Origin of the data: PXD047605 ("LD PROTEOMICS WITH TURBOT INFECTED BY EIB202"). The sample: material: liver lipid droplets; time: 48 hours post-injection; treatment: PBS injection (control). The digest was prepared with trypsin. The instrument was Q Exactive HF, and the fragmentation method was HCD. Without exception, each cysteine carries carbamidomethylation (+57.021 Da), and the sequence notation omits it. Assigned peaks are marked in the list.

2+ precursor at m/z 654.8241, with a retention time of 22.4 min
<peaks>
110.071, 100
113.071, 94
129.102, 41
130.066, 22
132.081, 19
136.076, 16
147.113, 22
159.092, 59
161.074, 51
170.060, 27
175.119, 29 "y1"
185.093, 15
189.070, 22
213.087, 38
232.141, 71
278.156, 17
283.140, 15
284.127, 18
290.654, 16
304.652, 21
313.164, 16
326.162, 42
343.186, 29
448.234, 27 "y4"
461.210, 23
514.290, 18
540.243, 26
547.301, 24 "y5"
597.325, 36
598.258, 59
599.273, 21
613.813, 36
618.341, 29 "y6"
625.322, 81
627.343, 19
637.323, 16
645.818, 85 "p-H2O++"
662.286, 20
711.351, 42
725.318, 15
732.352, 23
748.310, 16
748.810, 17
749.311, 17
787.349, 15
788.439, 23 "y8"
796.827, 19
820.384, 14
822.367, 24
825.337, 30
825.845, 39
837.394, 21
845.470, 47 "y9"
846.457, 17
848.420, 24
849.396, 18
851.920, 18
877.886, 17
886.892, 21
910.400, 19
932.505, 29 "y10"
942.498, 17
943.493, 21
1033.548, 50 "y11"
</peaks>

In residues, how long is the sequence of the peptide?
Its length is 13 residues.

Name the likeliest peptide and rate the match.
QM(+15.99)TSGGLAVAMAR
Match confidence: near certain, 99%
Lower-ranked matches: none